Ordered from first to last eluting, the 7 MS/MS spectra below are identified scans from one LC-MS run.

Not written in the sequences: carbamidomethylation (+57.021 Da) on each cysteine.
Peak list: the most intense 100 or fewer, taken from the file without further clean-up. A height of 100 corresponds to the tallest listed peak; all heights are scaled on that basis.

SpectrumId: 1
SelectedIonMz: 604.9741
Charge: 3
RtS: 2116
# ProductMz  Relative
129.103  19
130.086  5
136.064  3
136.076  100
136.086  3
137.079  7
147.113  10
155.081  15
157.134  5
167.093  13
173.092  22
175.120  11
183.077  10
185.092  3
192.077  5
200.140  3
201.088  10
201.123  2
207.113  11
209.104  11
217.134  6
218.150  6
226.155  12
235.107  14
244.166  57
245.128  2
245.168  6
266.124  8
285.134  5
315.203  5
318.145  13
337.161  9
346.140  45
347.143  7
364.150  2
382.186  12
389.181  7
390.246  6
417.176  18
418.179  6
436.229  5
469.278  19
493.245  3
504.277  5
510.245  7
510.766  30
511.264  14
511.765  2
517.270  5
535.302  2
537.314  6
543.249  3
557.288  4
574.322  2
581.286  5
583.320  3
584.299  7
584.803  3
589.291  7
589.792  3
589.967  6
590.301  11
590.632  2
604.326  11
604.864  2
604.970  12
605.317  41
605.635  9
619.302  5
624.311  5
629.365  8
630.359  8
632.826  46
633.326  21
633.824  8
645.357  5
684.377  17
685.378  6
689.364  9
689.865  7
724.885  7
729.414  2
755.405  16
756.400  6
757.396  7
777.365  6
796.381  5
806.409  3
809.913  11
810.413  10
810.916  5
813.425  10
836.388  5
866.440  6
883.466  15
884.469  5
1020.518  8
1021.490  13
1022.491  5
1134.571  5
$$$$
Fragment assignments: 147.11 is y1 +K, 244.17 is y2 +P, 315.20 is y3 +A, 469.28 is y5 +PG, 583.32 is y6 +N, 684.38 is y7 +T, 755.41 is y8 +A, 883.47 is y9 +Q, 1020.52 is y10 +H, 510.77 is y10++, 584.30 is y11++ +F, 632.83 is y12++ +P, 689.36 is y13++ +L, 724.89 is y14++ +A, 806.41 is y15++ +Y, 201.09 is b2 +EA, 364.15 is b3 +Y, 129.10 is y1-H2O, 130.09 is y1-NH3, 226.16 is y2-H2O, 866.44 is y9-NH3, 624.31 is y12-NH3++, 183.08 is b2-H2O, 346.14 is b3-H2O, 417.18 is b4-H2O, 173.09 is a2, 155.08 is int. PG, 207.11 is int. AY-CO, 217.13 is int. PF-CO, 235.11 is int. AY, 245.13 is int. PF, 266.12 is int. HQ, 285.13 is int. FH, 337.16 is int. HQA, 382.19 is int. PFH, 510.25 is int. PFHQ, 581.29 is int. PFHQA, 136.08 is immonium Y, 137.08 is immonium Y 13C, 245.17 is y2 13C, 347.14 is b3-H2O 13C, 418.18 is b4-H2O 13C, 511.26 is y10++ 13C, 511.77 is y10++ 13C2, 584.80 is y11++ 13C, 633.33 is y12++ 13C, 633.82 is y12++ 13C2, 685.38 is y7 13C, 689.87 is y13++ 13C, 884.47 is y9 13C
First choice: EAYALPFHQATNPGAPK at M+1
Certainty: 99%

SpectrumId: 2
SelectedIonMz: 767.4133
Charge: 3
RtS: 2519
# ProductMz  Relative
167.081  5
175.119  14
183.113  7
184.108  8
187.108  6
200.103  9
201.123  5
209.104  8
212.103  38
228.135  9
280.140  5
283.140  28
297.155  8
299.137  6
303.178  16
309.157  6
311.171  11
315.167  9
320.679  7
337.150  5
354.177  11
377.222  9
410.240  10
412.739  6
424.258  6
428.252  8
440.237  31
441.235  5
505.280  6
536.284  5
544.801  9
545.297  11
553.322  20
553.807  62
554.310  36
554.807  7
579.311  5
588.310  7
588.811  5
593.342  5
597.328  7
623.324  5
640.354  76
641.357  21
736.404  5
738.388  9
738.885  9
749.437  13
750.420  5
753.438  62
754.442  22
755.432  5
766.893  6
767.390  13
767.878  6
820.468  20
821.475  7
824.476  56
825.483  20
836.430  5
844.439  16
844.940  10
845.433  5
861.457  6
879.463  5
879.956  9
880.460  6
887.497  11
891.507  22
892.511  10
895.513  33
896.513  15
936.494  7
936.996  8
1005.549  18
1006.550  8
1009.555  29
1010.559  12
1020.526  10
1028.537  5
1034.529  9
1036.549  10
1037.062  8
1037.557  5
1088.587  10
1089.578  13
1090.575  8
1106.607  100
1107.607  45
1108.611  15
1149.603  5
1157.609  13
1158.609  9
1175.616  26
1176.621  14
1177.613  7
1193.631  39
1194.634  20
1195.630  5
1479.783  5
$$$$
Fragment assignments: 175.12 is y1 +R, 303.18 is y2 +Q, 440.24 is y3 +H, 553.32 is y4 +L, 640.35 is y5 +S, 320.68 is y5++, 753.44 is y6 +L, 377.22 is y6++, 824.48 is y7 +A, 412.74 is y7++, 895.51 is y8 +A, 1009.56 is y9 +N, 505.28 is y9++, 1479.78 is y14, 844.44 is y16++ +HA, 879.96 is y17++ +A, 936.49 is y18++ +L, 1036.55 is y20++ +SL, 228.14 is b3 +GAV, 315.17 is b4 +S, 428.25 is b5 +L, 749.44 is b8 +LAH, 820.47 is b9 +A, 891.51 is b10 +A, 1005.55 is b11 +N, 1106.61 is b12 +T, 553.81 is b12++, 1193.63 is b13 +S, 738.39 is b16++ +PNA, 623.32 is y5-NH3, 736.40 is y6-NH3, 297.16 is b4-H2O, 410.24 is b5-H2O, 1088.59 is b12-H2O, 1089.58 is b12-NH3, 544.80 is b12-H2O++, 545.30 is b12-NH3++, 1175.62 is b13-H2O, 588.31 is b13-H2O++, 183.11 is int. SL-H2O, 184.11 is int. PN-CO, 187.11 is int. VS, 201.12 is int. SL, 209.10 is int. AH, 212.10 is int. PN, 280.14 is int. AHA, 283.14 is int. PNA, 299.14 is int. SPN, 354.18 is int. PNAA, 554.31 is b12++ 13C, 554.81 is b12++ 13C2, 588.81 is b13-H2O++ 13C, 641.36 is y5 13C, 738.89 is b16++ 13C, 754.44 is y6 13C, 821.48 is b9 13C, 825.48 is y7 13C, 844.94 is y16++ 13C, 880.46 is y17++ 13C, 892.51 is b10 13C, 896.51 is y8 13C, 937.00 is y18++ 13C, 1006.55 is b11 13C, 1010.56 is y9 13C, 1090.58 is b12-NH3 13C, 1107.61 is b12 13C, 1108.61 is b12 13C2, 1176.62 is b13-H2O 13C, 1194.63 is b13 13C, 1195.63 is b13 13C2
First choice: GAVSLLAHAANTSPNAALSLHQR at M+1
Certainty: 99%

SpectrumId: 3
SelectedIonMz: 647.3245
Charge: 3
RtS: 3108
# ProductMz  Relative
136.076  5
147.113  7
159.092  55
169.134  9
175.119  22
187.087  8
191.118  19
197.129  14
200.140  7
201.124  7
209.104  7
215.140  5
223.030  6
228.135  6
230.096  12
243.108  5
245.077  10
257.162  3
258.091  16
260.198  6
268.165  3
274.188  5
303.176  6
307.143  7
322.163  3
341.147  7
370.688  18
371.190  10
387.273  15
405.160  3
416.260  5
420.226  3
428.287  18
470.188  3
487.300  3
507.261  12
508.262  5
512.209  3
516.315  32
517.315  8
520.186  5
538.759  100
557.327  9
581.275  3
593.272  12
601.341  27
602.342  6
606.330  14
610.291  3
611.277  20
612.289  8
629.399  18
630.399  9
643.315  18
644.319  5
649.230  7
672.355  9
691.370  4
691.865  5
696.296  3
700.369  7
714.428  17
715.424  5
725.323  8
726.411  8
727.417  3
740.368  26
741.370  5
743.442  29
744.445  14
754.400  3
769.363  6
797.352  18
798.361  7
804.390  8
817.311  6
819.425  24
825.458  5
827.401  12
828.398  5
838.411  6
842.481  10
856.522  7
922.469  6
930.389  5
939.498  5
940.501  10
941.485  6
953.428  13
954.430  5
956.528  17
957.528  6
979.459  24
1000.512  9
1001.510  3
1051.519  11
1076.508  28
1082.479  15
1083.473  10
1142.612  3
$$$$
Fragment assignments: 175.12 is y1 +R, 303.18 is y2 +Q, 416.26 is y3 +I, 487.30 is y4 +A, 601.34 is y5 +N, 714.43 is y6 +I, 842.48 is y7 +Q, 956.53 is y8 +N, 1142.61 is y9 +W, 209.10 is b2 +HA, 512.21 is b5 +SDT, 611.28 is b6 +V, 797.35 is b7 +W, 825.46 is y7-NH3, 939.50 is y8-NH3, 593.27 is b6-H2O, 769.36 is a7, 159.09 is immonium W, 602.34 is y5 13C, 798.36 is b7 13C, 940.50 is y8-NH3 13C, 957.53 is y8 13C
First choice: HASDTVWWNQINAIQR at M+1
Certainty: 99%

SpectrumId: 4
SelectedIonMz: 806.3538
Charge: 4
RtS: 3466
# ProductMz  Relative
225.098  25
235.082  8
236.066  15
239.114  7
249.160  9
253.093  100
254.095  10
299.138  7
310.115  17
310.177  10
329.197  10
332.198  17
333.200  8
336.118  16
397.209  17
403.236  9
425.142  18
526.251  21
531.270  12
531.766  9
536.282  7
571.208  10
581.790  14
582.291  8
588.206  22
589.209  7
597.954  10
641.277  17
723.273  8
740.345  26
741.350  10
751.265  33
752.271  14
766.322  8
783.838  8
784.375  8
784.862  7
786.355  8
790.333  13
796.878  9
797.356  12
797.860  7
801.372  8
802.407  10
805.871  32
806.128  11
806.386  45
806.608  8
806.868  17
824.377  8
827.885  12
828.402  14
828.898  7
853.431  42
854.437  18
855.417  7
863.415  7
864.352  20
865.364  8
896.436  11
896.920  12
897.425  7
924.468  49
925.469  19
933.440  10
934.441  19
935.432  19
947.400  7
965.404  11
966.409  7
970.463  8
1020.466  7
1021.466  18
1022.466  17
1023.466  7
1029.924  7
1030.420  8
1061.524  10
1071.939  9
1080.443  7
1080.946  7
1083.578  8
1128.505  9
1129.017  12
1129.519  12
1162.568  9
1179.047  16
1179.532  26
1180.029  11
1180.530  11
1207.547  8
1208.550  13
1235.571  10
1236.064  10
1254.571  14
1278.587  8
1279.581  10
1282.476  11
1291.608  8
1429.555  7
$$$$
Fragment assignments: 310.18 is y2 +YK, 397.21 is y3 +S, 526.25 is y4 +E, 641.28 is y5 +D, 740.35 is y6 +V, 853.43 is y7 +L, 924.47 is y8 +A, 1061.52 is y9 +H, 531.27 is y9++, 1162.57 is y10 +T, 581.79 is y10++, 1291.61 is y11 +E, 784.38 is y13++ +YI, 896.44 is y15++ +HS, 597.95 is y15+++, 1128.51 is y19++, 1179.05 is y20++ +T, 786.36 is y20+++, 1235.57 is y21++ +L, 253.09 is b2 +DH, 310.12 is b3 +G, 425.14 is b4 +D, 588.21 is b5 +Y, 751.27 is b6 +Y, 864.35 is b7 +L, 965.40 is b8 +T, 1282.48 is b11 +SDD, 1429.56 is b12 +F, 1029.92 is b17++, 1080.44 is b18++ +T, 766.32 is b19+++ +H, 235.08 is b2-H2O, 947.40 is b8-H2O, 225.10 is a2, 723.27 is a6, 239.11 is int. TH, 336.12 is int. GDY, 254.10 is b2 13C, 582.29 is y10++ 13C, 589.21 is b5 13C, 741.35 is y6 13C, 752.27 is b6 13C, 854.44 is y7 13C, 925.47 is y8 13C, 966.41 is b8 13C, 1030.42 is b17++ 13C, 1080.95 is b18++ 13C, 1236.06 is y21++ 13C
First choice: DHGDYYLTSDDFHSYIETHALVDESYK at M+2
Certainty: 99%

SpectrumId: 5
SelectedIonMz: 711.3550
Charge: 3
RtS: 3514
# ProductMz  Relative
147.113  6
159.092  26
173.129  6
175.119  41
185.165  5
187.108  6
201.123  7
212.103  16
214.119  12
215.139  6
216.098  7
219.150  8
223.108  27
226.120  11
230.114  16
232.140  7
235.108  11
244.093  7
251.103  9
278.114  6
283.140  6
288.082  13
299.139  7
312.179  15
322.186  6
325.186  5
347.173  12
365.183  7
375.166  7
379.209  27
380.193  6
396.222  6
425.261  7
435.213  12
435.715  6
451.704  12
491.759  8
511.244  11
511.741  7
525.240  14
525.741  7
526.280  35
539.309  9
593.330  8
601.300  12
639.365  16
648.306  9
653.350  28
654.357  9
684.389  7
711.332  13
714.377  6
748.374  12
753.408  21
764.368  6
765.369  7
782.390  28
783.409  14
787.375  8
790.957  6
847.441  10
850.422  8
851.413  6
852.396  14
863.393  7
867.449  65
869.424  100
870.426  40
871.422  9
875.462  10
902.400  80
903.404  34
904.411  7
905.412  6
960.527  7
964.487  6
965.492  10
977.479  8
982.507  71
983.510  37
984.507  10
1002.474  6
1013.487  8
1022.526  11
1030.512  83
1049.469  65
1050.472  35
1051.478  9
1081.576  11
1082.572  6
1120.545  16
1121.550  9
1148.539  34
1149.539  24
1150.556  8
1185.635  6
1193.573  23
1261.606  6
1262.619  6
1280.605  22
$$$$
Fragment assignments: 175.12 is y1 +R, 312.18 is y2 +H, 425.26 is y3 +I, 539.31 is y4 +N, 653.35 is y5 +N, 782.39 is y6 +E, 869.42 is y7 +S, 435.21 is y7++, 982.51 is y8 +L, 491.76 is y8++, 1081.58 is y9 +V, 765.37 is y12++ +WDF, 964.49 is y15++ +REL, 601.30 is b5, 787.38 is b6 +W, 902.40 is b7 +D, 451.70 is b7++, 1049.47 is b8 +F, 525.24 is b8++, 1148.54 is b9 +V, 1261.61 is b10 +L, 851.41 is y7-H2O, 852.40 is y7-NH3, 965.49 is y8-NH3, 1013.49 is y16-NH3++, 1120.55 is a9, 173.13 is int. LS-CO, 201.12 is int. LS, 216.10 is int. EN-CO, 244.09 is int. EN, 159.09 is immonium W, 435.72 is y7++ 13C, 525.74 is b8++ 13C, 654.36 is y5 13C, 870.43 is y7 13C, 871.42 is y7 13C2, 903.40 is b7 13C, 904.41 is b7 13C2, 905.41 is b7 13C3, 983.51 is y8 13C, 984.51 is y8 13C2, 1050.47 is b8 13C, 1051.48 is b8 13C2, 1082.57 is y9 13C, 1121.55 is a9 13C, 1149.54 is b9 13C, 1262.62 is b10 13C
First choice: SDRELWDFVLSENNIHR at M+2
Certainty: 99%

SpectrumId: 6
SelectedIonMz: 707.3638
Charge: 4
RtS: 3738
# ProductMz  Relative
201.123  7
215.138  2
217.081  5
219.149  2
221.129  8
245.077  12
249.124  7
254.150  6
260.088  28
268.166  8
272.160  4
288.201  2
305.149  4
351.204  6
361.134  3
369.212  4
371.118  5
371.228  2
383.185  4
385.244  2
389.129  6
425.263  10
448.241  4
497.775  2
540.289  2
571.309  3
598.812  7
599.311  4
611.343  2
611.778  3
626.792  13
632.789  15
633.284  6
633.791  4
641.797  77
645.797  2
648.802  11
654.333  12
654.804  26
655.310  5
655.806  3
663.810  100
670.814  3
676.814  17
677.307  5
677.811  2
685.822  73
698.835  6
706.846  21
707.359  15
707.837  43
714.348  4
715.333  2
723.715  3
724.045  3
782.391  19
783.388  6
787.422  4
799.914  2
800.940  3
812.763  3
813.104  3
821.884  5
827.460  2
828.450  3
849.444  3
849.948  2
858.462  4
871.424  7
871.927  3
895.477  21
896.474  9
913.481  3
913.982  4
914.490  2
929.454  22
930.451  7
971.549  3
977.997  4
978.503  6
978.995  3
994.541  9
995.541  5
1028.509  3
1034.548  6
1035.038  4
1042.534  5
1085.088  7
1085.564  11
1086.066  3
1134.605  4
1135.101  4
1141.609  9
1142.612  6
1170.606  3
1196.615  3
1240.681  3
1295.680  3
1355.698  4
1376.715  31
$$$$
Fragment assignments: 288.20 is y2 +LR, 425.26 is y3 +H, 540.29 is y4 +D, 654.33 is y5 +N, 782.39 is y6 +Q, 895.48 is y7 +L, 448.24 is y7++, 994.54 is y8 +V, 497.78 is y8++, 1141.61 is y9 +F, 571.31 is y9++, 1240.68 is y10 +V, 1355.70 is y11 +D, 799.91 is y13++ +DK, 849.44 is y14++ +V, 913.48 is y15++ +Q, 978.00 is y16++ +E, 1034.55 is y17++ +I, 723.72 is y18+++ +T, 1134.61 is y19++ +V, 812.76 is y21+++ +PA, 260.09 is b3 +SGD, 389.13 is b4 +E, 383.19 is y6-NH3++, 371.12 is b4-H2O, 361.13 is a4, 254.15 is int. AVT-H2O, 268.17 is int. PAV, 272.16 is int. AVT, 369.21 is int. PAVT, 385.24 is int. AVTI, 611.34 is int. PAVTIE, 724.05 is y18+++ 13C, 783.39 is y6 13C, 813.10 is y21+++ 13C, 849.95 is y14++ 13C, 896.47 is y7 13C, 913.98 is y15++ 13C, 914.49 is y15++ 13C2, 978.50 is y16++ 13C, 995.54 is y8 13C, 1135.10 is y19++ 13C, 1142.61 is y9 13C
First choice: SGDEPAVTIEQVDKDVFVLQNDHLR at M+2
Certainty: 99%

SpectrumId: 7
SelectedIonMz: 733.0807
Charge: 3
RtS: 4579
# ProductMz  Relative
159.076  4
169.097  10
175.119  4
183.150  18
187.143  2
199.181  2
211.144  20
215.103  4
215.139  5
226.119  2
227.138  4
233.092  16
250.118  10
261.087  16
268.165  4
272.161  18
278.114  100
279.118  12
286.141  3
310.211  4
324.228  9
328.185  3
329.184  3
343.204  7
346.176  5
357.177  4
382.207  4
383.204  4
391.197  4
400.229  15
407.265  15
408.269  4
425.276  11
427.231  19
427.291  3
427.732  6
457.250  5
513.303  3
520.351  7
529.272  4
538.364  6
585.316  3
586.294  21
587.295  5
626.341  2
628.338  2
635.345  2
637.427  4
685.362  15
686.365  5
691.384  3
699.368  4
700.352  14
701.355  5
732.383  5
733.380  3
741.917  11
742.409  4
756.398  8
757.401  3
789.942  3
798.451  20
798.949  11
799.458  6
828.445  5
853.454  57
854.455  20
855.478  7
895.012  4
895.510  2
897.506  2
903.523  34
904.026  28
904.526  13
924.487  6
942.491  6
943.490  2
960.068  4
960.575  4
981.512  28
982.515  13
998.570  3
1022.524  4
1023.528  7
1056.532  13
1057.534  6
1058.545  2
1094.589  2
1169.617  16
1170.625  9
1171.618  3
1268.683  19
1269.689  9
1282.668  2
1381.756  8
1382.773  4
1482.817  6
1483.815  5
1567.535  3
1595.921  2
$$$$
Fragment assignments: 175.12 is y1 +R, 343.20 is y3 +AP, 457.25 is y4 +N, 700.35 is y6 +GW, 828.45 is y7 +K, 942.49 is y8 +N, 1056.53 is y9 +N, 1169.62 is y10 +L, 585.32 is y10++, 1268.68 is y11 +V, 1381.76 is y12 +I, 691.38 is y12++, 1482.82 is y13 +T, 741.92 is y13++, 1595.92 is y14 +L, 798.45 is y14++, 903.52 is y16++ +PI, 960.07 is y17++ +I, 278.11 is b2 +YN, 391.20 is b3 +I, 626.34 is y11-NH3++, 789.94 is y14-NH3++, 895.01 is y16-NH3++, 261.09 is b2-NH3, 250.12 is a2, 169.10 is int. AP, 183.15 is int. IP-CO, 187.14 is int. LT-CO, 211.14 is int. IP, 215.14 is int. LT, 324.23 is int. IPI, 425.28 is int. PILT, 427.29 is int. LTIV, 637.43 is int. PILTIV, 279.12 is b2 13C, 701.36 is y6 13C, 798.95 is y14++ 13C, 799.46 is y14++ 13C2, 895.51 is y16-NH3++ 13C, 904.03 is y16++ 13C, 904.53 is y16++ 13C2, 943.49 is y8 13C, 960.58 is y17++ 13C, 1057.53 is y9 13C, 1058.55 is y9 13C2, 1170.63 is y10 13C, 1171.62 is y10 13C2, 1269.69 is y11 13C, 1483.82 is y13 13C
First choice: YNIPILTIVLNNKGWNAPR at M+1
Certainty: 99%

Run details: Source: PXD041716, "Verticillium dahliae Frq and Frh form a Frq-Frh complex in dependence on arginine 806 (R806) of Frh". The sample analysed here came from Verticillium dahliae JR2. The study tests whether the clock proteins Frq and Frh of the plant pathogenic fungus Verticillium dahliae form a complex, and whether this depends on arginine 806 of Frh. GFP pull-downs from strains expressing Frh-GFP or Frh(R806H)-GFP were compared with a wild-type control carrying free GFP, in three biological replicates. The sample: strain: JR2; material: mycelium; medium: simulated xylem medium (liquid); time: 2 days. Proteolytic enzyme: trypsin. The spectra come from Q Exactive HF, and fragmentation was by HCD.